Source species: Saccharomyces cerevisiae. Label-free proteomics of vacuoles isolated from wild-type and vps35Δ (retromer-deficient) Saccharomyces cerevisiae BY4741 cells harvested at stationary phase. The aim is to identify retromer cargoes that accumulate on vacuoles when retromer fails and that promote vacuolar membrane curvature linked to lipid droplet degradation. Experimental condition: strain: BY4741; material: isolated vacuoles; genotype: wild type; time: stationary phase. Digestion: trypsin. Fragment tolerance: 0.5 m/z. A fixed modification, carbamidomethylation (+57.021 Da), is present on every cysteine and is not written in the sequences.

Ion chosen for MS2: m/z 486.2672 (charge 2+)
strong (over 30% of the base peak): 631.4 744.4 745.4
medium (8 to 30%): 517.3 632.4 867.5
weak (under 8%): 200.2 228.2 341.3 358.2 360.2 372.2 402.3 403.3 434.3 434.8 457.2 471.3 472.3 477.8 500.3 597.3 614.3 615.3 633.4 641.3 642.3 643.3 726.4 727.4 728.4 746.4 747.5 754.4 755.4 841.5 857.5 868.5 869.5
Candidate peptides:
1. NILNDQVR	confident
PTMs: none | Molecular formula: C40H70N14O14 | Precursor mass error: +0.3 ppm | Intensity explained: 79% | Bonds covered: 5 of 7 | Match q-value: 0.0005 | Taxon: Saccharomyces cerevisiae | Stretches of unproven order: Q6-R8
Peak identities: 402.3 = y3; 517.3 = y4; 631.4 = y5; 744.4 = y6; 857.5 = y7; 228.2 = b2; 341.3 = b3; 500.3 = y4-NH3; 614.3 = y5-NH3; 727.4 = y6-NH3; 200.2 = a2; 615.3 = y5-NH3 iso1; 632.4 = y5 iso1; 728.4 = y6-NH3 iso1; 745.4 = y6 iso1